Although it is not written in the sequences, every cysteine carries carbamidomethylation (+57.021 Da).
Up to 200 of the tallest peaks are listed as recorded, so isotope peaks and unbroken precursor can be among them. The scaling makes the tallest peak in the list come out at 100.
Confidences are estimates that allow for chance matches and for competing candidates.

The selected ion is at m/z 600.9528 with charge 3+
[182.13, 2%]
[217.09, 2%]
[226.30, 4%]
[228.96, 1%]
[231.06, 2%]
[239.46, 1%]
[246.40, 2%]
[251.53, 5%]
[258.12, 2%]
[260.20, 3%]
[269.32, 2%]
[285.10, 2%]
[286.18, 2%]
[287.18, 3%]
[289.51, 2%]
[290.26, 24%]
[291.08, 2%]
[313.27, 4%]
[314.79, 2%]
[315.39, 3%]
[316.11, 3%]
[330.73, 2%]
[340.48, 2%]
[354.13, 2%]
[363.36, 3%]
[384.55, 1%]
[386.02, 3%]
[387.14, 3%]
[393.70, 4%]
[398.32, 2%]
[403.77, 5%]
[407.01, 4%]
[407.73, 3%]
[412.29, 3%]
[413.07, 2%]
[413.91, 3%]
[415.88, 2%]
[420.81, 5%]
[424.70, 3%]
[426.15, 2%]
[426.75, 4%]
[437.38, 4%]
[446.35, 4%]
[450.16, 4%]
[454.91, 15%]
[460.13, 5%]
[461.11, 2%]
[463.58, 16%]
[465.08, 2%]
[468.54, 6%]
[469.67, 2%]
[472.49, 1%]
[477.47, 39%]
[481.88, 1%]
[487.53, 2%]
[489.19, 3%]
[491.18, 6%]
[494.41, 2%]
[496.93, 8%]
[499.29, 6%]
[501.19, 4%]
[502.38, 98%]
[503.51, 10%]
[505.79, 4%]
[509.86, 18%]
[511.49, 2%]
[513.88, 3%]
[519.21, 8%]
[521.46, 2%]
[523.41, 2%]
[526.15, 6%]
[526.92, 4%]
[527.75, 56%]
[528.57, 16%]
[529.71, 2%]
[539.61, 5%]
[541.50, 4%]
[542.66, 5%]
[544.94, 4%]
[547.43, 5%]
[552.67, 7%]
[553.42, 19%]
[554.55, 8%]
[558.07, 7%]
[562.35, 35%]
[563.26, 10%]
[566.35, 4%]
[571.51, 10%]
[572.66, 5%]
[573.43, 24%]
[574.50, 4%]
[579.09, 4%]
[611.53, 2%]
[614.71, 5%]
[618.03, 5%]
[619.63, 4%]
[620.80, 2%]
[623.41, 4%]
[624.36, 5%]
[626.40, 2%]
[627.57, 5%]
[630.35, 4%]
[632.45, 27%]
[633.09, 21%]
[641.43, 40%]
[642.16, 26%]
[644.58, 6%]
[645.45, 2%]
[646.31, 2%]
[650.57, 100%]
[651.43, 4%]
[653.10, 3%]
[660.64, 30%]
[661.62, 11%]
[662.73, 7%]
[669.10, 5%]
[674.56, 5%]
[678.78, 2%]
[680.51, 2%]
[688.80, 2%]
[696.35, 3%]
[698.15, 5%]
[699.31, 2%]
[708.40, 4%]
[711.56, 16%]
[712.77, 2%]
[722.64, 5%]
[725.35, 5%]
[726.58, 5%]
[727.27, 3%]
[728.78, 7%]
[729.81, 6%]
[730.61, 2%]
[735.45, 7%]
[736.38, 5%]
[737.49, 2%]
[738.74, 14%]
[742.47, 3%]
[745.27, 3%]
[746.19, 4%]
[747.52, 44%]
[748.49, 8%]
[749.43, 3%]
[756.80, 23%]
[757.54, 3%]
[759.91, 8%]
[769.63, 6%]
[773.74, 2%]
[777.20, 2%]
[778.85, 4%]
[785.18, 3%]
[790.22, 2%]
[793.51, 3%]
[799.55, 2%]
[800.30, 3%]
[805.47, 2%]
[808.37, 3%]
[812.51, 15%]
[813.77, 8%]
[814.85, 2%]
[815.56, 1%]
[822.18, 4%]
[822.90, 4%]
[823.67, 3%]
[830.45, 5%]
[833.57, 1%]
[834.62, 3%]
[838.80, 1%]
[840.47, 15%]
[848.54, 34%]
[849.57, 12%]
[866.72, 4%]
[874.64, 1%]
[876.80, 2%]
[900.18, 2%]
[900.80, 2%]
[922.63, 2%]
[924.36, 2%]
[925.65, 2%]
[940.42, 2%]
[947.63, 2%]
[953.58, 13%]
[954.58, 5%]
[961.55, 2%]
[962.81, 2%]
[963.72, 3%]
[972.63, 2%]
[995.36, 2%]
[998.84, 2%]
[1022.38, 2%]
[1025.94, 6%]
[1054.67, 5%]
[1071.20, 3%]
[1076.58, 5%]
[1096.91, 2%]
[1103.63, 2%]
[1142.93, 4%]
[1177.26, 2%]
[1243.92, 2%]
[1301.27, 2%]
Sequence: TGRPQGQDLTSSAPDDR
Confidence: 99%
Could also be: none
Modified residues: none; Molecular formula: C71H117N25O30; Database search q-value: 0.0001; From protein: Ankyrin 2 (ANK2, A0AAA9T728); Residues the ladder does not order: T1-R3, P4-Q7, P14-D15, D16-R17
Labelled peaks: y2+ = 290.26, b3+ = 315.39, b9++ = 477.47, y4+ = 502.38, y4+ isotope = 503.51, b10++ = 527.75, b11-H2O++ = 562.35, b11++ = 571.51, y5+ = 573.43, y5+ isotope = 574.50, b13-H2O++ = 641.43, b13++ = 650.57, y7+ = 747.52, y7+ isotope = 748.49, b15++ = 756.80, b8+ = 840.47, y8+ = 848.54, y8+ isotope = 849.57, b9+ = 953.58, b9+ isotope = 954.58, y9+ = 961.55, b10+ = 1054.67, y10+ = 1076.58

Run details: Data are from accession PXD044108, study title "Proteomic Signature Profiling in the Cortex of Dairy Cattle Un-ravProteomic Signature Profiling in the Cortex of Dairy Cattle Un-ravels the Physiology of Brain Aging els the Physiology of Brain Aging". Sample from Bos taurus. Sample details: material: brain cortex; health: healthy; treatment: aged (16-24 years). Enzyme: trypsin. MS/MS on LTQ Orbitrap, fragmentation by CID. Expect fragment mass errors of up to 0.5 m/z.